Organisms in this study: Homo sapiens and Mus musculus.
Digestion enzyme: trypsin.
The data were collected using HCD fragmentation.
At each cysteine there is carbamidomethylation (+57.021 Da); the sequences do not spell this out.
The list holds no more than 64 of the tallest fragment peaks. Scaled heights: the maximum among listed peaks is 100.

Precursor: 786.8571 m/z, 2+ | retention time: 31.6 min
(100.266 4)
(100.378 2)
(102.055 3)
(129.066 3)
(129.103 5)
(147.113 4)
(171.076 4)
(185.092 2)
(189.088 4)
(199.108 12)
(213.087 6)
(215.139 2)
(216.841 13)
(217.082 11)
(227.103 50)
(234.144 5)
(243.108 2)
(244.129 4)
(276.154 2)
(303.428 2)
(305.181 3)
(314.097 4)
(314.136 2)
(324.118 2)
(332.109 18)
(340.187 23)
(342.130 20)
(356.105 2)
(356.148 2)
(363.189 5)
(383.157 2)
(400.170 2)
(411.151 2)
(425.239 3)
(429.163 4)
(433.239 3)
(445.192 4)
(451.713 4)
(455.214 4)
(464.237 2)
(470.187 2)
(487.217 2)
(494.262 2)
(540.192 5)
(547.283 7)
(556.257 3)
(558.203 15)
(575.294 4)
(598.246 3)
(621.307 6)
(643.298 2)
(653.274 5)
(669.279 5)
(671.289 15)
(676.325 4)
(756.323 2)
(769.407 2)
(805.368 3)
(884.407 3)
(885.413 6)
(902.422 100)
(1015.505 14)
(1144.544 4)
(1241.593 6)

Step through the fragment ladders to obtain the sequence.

Precursor at m/z 786.8571 and 2+, hence neutral mass 1571.700 Da.

y series read C-terminus first; origin at water plus a proton (19.018):
y1 147.113: +128.095 = K
y2 234.144: +87.031 = S
y3 305.181: +71.037 = A
y4 433.239: +128.058 = Q
y5 547.283: +114.044 = N
y6 676.325: +129.042 = E
y7 805.368: +129.043 = E
y8 902.422: +97.054 = P
y9 1015.505: +113.083 = L/I
y10 1144.544: +129.039 = E
y11 1241.593: +97.049 = P
Between the last y ion and the whole peptide (MH+): 331.11 = a gap, not read here

Stepping through the b ions from the N-terminus, beginning from a proton (1.007):
b2 217.082: +216.075 = possibly D + T, or E + S (order not shown)
b3 332.109: +115.027 = D
b4 429.163: +97.054 = P
b5 558.203: +129.040 = E
b6 671.289: +113.086 = L/I

Putting the steps together: {216.075}DPELPEENQASK. This is not a full sequence. Each L may be isoleucine.

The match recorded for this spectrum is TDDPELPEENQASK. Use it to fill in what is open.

216.075 Da is TD, whose residues add up to 216.075.
Total: 1571.695 Da calculated, 1571.700 Da from the precursor.

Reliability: 99%
Identified fragments:
102.055,immonium E
129.103,y1-18
147.113,y1
185.092,internal DP-28
189.088,a2
199.108,internal PE-28
213.087,internal DP
217.082,b2
227.103,internal PE
234.144,y2
243.108,internal NQ
305.181,y3
314.097,b3-18
324.118,internal DPE-18
332.109,b3
340.187,internal PEL
342.130,internal DPE
356.148,internal PEE
411.151,b4-18
429.163,b4
433.239,y4
451.713,y8^2+
455.214,internal DPEL
470.187,internal PEEN
540.192,b5-18
547.283,y5
558.203,b5
598.246,internal PEENQ
621.307,y11^2+
653.274,b6-18
669.279,internal PEENQA
671.289,b6
676.325,y6
805.368,y7
884.407,y8-18
902.422,y8
1015.505,y9
1144.544,y10
1241.593,y11